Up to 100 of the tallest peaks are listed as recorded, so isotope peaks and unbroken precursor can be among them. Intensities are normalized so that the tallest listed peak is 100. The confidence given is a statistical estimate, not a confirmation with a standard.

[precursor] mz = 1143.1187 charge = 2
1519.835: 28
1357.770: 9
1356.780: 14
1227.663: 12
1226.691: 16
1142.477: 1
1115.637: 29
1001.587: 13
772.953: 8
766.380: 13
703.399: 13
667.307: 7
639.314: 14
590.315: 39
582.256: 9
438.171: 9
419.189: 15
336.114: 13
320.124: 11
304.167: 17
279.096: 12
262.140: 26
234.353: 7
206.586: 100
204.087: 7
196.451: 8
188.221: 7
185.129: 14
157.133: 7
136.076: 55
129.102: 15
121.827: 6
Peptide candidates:
* LAYDGFVYIQNGKLLSGAIDK (prob. 90%)
Modifications: none; Monoisotopic mass: 2284.2103 Da; Error: +5.5 ppm; Matched intensity: 65%; Bond coverage: 9 of 20; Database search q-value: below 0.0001; Observed mass: 2284.223 Da; Order not fixed by the main ion series: L1-A2, Y3-F6, I9-Q10, G12-L14, S16-I19, D20-K21
Interpreted peaks:
mz,ion
129.102,y1-H2O
136.076,imm Y
157.133,a2
185.129,b2
262.140,y2
279.096,int. YD
304.167,int. GFV
320.124,int. DGF
419.189,int. DGFV
590.315,y6
639.314,a6
667.307,b6
703.399,y7
766.380,b7
1001.587,y10
1115.637,y11
1226.691,y12-NH3
1356.780,y13
1519.835,y14

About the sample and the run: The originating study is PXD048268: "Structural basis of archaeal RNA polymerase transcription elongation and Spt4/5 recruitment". The sample material stems from Pyrococcus furiosus. The sample: material: His-tag affinity eluate from cell lysate; genotype: His-tagged rpoD (RNA polymerase subunit D); treatment: pulldown bait: His-tagged RNA polymerase; time: 12 hours growth; medium: half-strength SME with yeast extract, peptone, pyruvate; setting: 95 °C, anaerobic. Cleaved with trypsin. The instrument in this experiment was Q Exactive HF.